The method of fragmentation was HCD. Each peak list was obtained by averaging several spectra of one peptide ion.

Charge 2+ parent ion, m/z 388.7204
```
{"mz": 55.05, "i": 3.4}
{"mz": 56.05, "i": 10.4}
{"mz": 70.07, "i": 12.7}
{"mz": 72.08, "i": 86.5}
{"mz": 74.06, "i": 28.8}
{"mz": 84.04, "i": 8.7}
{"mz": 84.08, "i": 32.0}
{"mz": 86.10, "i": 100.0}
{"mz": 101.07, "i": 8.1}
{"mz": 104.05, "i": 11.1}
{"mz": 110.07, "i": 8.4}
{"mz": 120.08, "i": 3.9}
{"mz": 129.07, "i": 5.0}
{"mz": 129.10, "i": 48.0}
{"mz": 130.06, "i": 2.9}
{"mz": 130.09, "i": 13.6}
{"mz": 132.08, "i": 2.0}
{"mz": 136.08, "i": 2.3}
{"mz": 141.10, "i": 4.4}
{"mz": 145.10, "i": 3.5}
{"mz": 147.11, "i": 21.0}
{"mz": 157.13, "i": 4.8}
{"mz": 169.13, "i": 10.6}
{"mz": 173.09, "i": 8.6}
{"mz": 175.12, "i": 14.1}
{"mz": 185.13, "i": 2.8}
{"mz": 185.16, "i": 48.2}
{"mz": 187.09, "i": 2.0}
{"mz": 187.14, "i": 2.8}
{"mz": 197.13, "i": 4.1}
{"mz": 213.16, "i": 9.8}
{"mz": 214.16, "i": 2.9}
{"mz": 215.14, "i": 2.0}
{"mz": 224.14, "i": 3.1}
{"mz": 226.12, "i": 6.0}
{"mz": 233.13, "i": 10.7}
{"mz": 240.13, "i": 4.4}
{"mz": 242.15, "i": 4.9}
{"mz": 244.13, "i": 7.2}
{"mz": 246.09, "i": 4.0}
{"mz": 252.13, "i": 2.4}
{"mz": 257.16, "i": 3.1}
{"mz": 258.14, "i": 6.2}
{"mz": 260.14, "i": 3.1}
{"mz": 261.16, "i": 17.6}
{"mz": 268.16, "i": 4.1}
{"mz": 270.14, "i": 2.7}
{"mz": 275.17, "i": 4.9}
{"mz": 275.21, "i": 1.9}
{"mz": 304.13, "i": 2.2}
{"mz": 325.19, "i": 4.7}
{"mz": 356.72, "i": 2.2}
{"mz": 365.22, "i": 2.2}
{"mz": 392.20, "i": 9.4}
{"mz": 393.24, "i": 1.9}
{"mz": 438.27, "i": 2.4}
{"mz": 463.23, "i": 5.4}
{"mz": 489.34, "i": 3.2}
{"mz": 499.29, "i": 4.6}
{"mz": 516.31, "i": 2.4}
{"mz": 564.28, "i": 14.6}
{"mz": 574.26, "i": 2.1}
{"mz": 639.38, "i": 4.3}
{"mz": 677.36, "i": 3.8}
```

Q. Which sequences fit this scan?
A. VLTAMNK
Conf.: firm, 99%
Could also be: none

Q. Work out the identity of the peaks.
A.
- y1, 147.11
- y2, 261.16
- y3, 392.20
- y4, 463.23
- y5, 564.28
- y6, 677.36
- b2, 213.16
- y1-H2O, 129.10
- y1-NH3, 130.09
- y2-NH3, 244.13
- a2, 185.16
- int. TA-CO, 145.10
- int. TA, 173.09
- int. LT-CO, 187.14
- int. LT-H2O, 197.13
- int. LT, 215.14
- int. MN, 246.09
- int. TAM, 304.13
- imm(V), 72.08
- imm(T), 74.06
- imm(K-NH3), 84.08
- imm(L/I), 86.10
- imm(M), 104.05

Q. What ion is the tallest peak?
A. For m/z 86.10, the assignment is imm(L/I): the immonium ion of leucine or isoleucine.

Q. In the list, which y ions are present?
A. y1, y2, y3, y4, y5 and y6.